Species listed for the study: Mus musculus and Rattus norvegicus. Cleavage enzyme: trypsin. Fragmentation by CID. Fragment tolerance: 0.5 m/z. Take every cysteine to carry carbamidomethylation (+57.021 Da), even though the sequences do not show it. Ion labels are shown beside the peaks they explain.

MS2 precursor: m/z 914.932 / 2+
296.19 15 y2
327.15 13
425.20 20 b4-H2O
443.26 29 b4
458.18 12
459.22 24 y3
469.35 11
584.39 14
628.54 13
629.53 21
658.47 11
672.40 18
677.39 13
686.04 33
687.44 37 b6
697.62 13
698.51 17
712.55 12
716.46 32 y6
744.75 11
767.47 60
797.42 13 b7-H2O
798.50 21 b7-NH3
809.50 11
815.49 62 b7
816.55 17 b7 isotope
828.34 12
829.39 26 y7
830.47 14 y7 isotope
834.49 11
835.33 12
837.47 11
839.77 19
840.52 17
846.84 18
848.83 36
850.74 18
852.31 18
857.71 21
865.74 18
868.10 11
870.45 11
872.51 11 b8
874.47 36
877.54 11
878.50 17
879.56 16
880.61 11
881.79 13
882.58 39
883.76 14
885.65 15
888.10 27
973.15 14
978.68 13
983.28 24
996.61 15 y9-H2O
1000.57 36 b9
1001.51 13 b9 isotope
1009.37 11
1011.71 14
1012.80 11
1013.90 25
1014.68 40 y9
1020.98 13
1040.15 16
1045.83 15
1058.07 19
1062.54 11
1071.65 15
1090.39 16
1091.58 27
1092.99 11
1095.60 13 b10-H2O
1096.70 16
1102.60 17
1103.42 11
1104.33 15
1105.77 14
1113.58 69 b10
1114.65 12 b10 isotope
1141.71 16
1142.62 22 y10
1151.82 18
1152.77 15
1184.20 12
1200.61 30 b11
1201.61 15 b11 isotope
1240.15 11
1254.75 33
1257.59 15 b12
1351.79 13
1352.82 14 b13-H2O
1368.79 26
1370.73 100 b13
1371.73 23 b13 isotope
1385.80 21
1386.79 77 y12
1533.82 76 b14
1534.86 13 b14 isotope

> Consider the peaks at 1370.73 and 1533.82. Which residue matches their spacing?
Spacing 163.09 -> tyrosine (Y), residue mass 163.06.

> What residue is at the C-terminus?
The residue is asparagine (N).

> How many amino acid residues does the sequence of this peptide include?
Length: 16 residues.

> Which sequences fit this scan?
EQGQPFQGQLSGLYYN, probability 0.99

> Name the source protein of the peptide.
Neurexin-1 (Nrxn1, Q9CS84, Mus musculus), residues 1295 to 1310; the same sequence is also encoded elsewhere (other genes: 1).

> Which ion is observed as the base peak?
The ion b13 gives the peak at m/z 1370.73; it corresponds to the first 13 residues (EQGQPFQGQLSGL), charge 1+.

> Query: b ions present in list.
b4, b6, b7, b8, b9, b10, b11, b12, b13 and b14.

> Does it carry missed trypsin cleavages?
Zero missed sites.